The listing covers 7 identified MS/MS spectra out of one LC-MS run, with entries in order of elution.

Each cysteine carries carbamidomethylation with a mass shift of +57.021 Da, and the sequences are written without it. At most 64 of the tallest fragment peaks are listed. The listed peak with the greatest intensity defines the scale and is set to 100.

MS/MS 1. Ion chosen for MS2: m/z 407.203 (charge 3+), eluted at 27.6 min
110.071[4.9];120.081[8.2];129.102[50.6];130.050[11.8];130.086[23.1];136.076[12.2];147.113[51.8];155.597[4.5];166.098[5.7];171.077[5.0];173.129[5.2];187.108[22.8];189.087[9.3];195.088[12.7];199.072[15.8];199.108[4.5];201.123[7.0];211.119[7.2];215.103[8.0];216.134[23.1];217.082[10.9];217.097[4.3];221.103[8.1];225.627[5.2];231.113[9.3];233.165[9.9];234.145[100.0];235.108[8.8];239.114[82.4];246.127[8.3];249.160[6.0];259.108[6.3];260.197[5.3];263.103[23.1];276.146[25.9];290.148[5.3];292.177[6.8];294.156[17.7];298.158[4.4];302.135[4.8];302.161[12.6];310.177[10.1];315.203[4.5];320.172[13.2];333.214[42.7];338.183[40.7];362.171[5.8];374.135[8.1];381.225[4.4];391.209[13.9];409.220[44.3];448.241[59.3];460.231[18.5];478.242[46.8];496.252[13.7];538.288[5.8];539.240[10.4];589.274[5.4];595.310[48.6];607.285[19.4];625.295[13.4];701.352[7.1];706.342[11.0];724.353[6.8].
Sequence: HTVASEFDVSK (almost certain, 99%)
Chemical formula: C53H82N14O19
Share of listed intensity explained: 78%
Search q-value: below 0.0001
Organism: Sulfurospirillum multivorans
Annotated peaks: 234.145 (y2); 239.114 (b2); 448.241 (y4); 147.113 (y1); 129.102 (y1-H2O); 595.310 (y5); 478.242 (b5-H2O); 409.220 (b4); 333.214 (y3); 338.183 (b3); 130.086 (y1-NH3); 216.134 (y2-H2O); 263.103 (FD internal); 187.108 (VS internal); 607.285 (b6-H2O); 199.072 (SE-H2O internal); 391.209 (b4-H2O); 496.252 (b5); 625.295 (b6); 320.172 (b3-H2O); 706.342 (y6-H2O); 217.082 (SE internal); 189.087 (SE-CO internal); 235.108 (FD-CO internal); 120.081 (immonium F); 221.103 (b2-H2O); 215.103 (DV internal); 211.119 (a2); 201.123 (TV internal); 724.353 (y6); 362.171 (FDV internal); 173.129 (TV-CO internal); 110.071 (immonium H); 302.135 (DVS internal); 315.203 (y3-H2O); 381.225 (a4); 298.158 (y5++)

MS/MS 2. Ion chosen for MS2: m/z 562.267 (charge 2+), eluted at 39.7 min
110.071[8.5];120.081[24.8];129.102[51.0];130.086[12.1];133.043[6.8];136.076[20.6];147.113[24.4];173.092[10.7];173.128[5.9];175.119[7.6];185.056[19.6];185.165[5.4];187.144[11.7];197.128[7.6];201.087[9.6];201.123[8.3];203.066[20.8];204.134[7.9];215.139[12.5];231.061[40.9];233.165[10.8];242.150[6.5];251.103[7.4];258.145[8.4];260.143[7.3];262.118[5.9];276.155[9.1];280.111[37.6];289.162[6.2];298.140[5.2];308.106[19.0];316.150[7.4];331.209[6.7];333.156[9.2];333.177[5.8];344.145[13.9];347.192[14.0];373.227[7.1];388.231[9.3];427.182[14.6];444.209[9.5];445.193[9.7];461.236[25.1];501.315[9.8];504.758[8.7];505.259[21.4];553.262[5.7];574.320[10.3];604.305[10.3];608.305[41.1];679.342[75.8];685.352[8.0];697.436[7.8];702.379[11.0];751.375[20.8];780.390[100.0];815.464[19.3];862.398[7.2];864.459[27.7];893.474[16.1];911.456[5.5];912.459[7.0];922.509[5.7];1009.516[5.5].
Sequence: DDLTAFNAEK (almost certain, 99%)
Chemical formula: C48H74N12O19
Share of listed intensity explained: 60%
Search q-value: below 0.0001
Annotated peaks: 780.390 (y7); 679.342 (y6); 129.102 (y1-H2O); 608.305 (y5); 231.061 (b2); 461.236 (y4); 120.081 (immonium F); 147.113 (y1); 203.066 (a2); 893.474 (y8); 427.182 (b4-H2O); 347.192 (y3); 344.145 (b3); 215.139 (LT internal); 130.086 (y1-NH3); 187.144 (LT-CO internal); 173.092 (TA internal); 445.193 (b4); 201.087 (AE internal); 444.209 (y4-NH3); 333.156 (AFN internal); 276.155 (y2); 504.758 (y9++); 258.145 (y2-H2O); 197.128 (LT-H2O internal); 316.150 (a3); 262.118 (FN internal); 553.262 (p-H2O++)
Likely co-fragmented peptide: CFIQIQEGK [z=2] - 204.134 (y2); 308.106 (b2); 333.177 (y3); 574.320 (y5); 702.379 (y6); 815.464 (y7)

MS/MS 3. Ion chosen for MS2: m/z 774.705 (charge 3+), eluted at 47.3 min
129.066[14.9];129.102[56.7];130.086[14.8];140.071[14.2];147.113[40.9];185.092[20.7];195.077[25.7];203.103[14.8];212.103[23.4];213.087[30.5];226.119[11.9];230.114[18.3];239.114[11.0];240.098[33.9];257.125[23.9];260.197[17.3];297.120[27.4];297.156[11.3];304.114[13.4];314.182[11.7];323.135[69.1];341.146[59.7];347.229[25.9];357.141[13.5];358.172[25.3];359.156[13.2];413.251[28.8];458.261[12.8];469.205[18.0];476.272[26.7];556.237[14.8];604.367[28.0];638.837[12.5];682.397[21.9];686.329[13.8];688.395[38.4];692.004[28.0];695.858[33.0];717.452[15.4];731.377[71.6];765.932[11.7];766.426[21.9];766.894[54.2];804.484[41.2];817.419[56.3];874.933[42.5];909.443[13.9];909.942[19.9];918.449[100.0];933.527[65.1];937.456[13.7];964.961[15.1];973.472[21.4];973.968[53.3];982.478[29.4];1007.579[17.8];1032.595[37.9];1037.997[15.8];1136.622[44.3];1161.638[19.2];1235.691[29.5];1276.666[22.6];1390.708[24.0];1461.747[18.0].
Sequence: ETQQSDTAANDEVESLKESLK (almost certain, 99%)
Chemical formula: C94H156N26O42
Share of listed intensity explained: 69%
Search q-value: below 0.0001
Organism: Sulfurospirillum multivorans
Annotated peaks: 918.449 (y17++); 731.377 (y13++); 933.527 (y8); 341.146 (b3-H2O); 129.102 (y1-H2O); 817.419 (y15++); 766.894 (y14++); 973.968 (y18-NH3++); 874.933 (y16++); 804.484 (y7); 147.113 (y1); 1032.595 (y9); 695.858 (y12++); 213.087 (b2-H2O); 982.478 (y18++); 604.367 (y5); 476.272 (y4); 347.229 (y3); 358.172 (TQQ internal); 1390.708 (y12); 257.125 (QQ internal); 212.103 (TQ-H2O internal); 1276.666 (y11); 973.472 (y18-H2O++); 909.942 (y17-NH3++); 1161.638 (y10); 230.114 (TQ internal); 1461.747 (y13); 469.205 (b4-H2O); 260.197 (y2); 1037.997 (y19-NH3++); 717.452 (y6); 130.086 (y1-NH3); 556.237 (b5-H2O); 203.103 (a2); 909.443 (y17-H2O++); 304.114 (SDT internal); 359.156 (b3); 458.261 (y4-H2O); 638.837 (y11++)
Likely co-fragmented peptide: ANKVETLEKEFIK [z=2] - 314.182 (b3); 413.251 (b4); 1007.579 (y8); 1136.622 (y9); 1235.691 (y10)

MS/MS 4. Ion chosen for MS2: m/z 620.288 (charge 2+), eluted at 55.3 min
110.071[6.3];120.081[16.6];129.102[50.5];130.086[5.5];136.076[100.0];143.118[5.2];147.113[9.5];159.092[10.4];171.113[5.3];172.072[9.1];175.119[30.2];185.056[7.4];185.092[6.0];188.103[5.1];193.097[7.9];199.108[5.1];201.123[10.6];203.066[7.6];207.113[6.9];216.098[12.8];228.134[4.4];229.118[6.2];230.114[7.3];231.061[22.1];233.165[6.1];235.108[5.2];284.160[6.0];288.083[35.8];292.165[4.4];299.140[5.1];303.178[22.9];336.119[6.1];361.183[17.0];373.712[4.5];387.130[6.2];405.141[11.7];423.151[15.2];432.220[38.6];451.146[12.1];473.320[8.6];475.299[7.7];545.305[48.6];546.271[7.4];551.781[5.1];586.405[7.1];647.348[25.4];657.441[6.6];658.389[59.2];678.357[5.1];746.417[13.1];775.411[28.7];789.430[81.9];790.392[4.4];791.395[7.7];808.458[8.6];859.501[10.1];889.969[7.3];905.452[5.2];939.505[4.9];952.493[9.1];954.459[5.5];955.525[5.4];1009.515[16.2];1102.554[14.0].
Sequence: DDGYMLLAGER (almost certain, 99%)
Chemical formula: C52H82N14O19S
Share of listed intensity explained: 52%
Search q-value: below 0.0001
Organism: Sulfurospirillum multivorans
Annotated peaks: 136.076 (immonium Y); 789.430 (y7); 658.389 (y6); 545.305 (y5); 432.220 (y4); 288.083 (b3); 175.119 (y1); 231.061 (b2); 361.183 (y3); 1009.515 (y9); 423.151 (a4); 451.146 (b4); 952.493 (y8); 203.066 (a2); 336.119 (DGY internal)
Likely co-fragmented peptide: M[Oxidation]REIPFYKPFIDQR [z=3] - 303.178 (y2); 546.271 (b4); 678.357 (y5); 775.411 (y6); 790.392 (b6)

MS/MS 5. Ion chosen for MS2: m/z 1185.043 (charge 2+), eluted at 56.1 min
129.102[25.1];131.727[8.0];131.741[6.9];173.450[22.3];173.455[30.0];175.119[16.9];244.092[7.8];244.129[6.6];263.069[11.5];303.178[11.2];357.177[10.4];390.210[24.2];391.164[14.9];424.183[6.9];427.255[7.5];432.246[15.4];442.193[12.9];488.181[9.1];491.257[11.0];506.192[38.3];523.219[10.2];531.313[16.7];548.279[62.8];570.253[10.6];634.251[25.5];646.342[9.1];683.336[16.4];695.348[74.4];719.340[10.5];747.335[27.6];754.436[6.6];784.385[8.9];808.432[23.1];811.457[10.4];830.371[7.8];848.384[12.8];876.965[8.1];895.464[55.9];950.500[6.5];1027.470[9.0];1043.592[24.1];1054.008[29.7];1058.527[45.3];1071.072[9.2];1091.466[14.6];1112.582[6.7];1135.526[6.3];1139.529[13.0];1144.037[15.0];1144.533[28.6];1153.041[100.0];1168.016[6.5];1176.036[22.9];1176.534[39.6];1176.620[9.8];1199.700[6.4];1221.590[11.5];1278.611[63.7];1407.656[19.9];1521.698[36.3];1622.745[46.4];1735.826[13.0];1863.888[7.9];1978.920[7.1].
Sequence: M[Oxidation]DKDQLTNEGYYSIFGTSGAR (almost certain, 99%)
Chemical formula: C101H153N27O37S
Share of listed intensity explained: 76%
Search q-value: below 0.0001
Organism: Sulfurospirillum multivorans
Annotated peaks: 1153.041 (p-CH4SO++); 695.348 (y7); 1278.611 (y12); 548.279 (y6); 895.464 (y9); 1622.745 (y15); 1058.527 (y10); 1176.534 (p-NH3++); 506.192 (b4); 1521.698 (y14); 1054.008 (y19++); 747.335 (b6); 634.251 (b5); 390.210 (y4); 808.432 (y8); 1176.036 (p-H2O++); 1407.656 (y13); 175.119 (y1); 683.336 (b6-CH4SO); 391.164 (b3); 1091.466 (b9); 1735.826 (y16); 442.193 (b4-CH4SO); 848.384 (b7); 263.069 (b2); 1221.590 (y11); 303.178 (y3); 491.257 (y5); 570.253 (b5-CH4SO); 719.340 (a6); 357.177 (DQL internal); 488.181 (b4-H2O); 1027.470 (b9-CH4SO); 784.385 (b7-CH4SO); 1863.888 (y17); 830.371 (b7-H2O); 244.092 (DQ internal); 1978.920 (y18); 244.129 (DK internal)

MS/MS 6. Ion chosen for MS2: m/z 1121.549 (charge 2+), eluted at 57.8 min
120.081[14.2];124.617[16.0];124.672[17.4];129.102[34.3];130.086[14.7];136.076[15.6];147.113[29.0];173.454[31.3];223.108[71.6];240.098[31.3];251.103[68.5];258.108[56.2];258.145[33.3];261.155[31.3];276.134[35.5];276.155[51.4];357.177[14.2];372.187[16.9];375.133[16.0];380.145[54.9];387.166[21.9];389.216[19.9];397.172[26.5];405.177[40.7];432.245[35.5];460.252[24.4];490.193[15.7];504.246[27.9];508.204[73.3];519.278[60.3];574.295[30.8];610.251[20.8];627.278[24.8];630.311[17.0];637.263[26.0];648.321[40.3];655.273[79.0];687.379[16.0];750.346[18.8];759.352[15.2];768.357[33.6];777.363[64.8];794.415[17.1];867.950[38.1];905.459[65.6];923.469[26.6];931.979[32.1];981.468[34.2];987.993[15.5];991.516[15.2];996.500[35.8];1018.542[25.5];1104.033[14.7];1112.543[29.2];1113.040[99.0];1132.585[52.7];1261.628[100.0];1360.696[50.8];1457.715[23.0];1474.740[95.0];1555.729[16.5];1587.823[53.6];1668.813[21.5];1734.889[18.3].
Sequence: SYEQFLNVENLKEESGVEK (almost certain, 99%)
Chemical formula: C98H152N24O36
Share of listed intensity explained: 85%
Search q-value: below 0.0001
Organism: Sulfurospirillum multivorans
Annotated peaks: 1261.628 (y11); 1113.040 (p-NH3++); 1474.740 (y13); 655.273 (b5); 508.204 (b4); 223.108 (a2); 251.103 (b2); 905.459 (y8); 777.363 (y7); 519.278 (y5); 258.108 (EQ internal); 380.145 (b3); 1587.823 (y14); 1132.585 (y10); 276.155 (y2); 1360.696 (y12); 405.177 (EQF internal); 648.321 (y6); 867.950 (y15++); 996.500 (y17++); 276.134 (QF internal); 432.245 (y4); 129.102 (y1-H2O); 981.468 (b8); 768.357 (b6); 258.145 (y2-H2O); 931.979 (y16++); 240.098 (EQ-H2O internal); 1112.543 (p-H2O++); 147.113 (y1); 923.469 (y16-NH3++); 637.263 (b5-H2O); 1018.542 (y9); 627.278 (a5); 1457.715 (y13-NH3); 387.166 (EQF-H2O internal); 389.216 (QFL internal); 750.346 (b6-H2O); 1734.889 (y15); 794.415 (y14++); 630.311 (y6-H2O); 490.193 (b4-H2O); 136.076 (immonium Y); 987.993 (y17-NH3++); 759.352 (y7-H2O); 130.086 (y1-NH3); 120.081 (immonium F); 357.177 (ENL internal)

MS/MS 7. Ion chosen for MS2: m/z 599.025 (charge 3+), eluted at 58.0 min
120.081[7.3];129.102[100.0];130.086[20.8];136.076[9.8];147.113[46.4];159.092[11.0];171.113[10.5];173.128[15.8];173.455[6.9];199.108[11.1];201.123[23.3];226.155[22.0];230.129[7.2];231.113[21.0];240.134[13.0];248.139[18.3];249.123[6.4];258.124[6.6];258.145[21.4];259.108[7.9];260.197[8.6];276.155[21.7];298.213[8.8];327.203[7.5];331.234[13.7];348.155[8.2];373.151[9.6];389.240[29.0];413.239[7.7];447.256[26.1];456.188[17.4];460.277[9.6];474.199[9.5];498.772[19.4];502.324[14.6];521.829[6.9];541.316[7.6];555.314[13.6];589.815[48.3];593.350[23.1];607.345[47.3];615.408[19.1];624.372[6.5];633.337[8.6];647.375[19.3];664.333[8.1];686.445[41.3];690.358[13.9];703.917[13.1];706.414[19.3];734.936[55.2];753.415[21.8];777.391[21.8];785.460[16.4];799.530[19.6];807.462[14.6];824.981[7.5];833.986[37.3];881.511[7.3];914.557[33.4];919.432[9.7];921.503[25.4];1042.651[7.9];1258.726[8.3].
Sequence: KPTPLSEKDIALILEK (almost certain, 99%)
Chemical formula: C82H143N19O25
Share of listed intensity explained: 66%
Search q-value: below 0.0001
Annotated peaks: 129.102 (y1-H2O); 734.936 (y13++); 607.345 (b6-NH3); 147.113 (y1); 686.445 (y6); 833.986 (y15++); 914.557 (y8); 389.240 (y3); 201.123 (LS internal); 593.350 (p-NH3+++); 226.155 (b2); 753.415 (b7); 276.155 (y2); 258.145 (y2-H2O); 130.086 (y1-NH3); 799.530 (y7); 498.772 (b9++); 647.375 (b12++); 615.408 (y5); 785.460 (y14++); 173.128 (LS-CO internal); 502.324 (y4); 555.314 (b10++); 703.917 (b13++); 199.108 (PT internal); 171.113 (PT-CO internal); 298.213 (IAL internal); 1258.726 (y11); 1042.651 (y9); 413.239 (DIAL internal); 327.203 (b3); 824.981 (b15++); 881.511 (b8); 521.829 (y9++); 624.372 (b6)

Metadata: The study covers Sulfurospirillum multivorans and Sulfurospirillum cavolei NBRC 109482. The sample: material: cells; extract: crude extract, short SDS gel cleanup. Digestion was done with trypsin. Fragmentation: HCD; instrument: Orbitrap Fusion.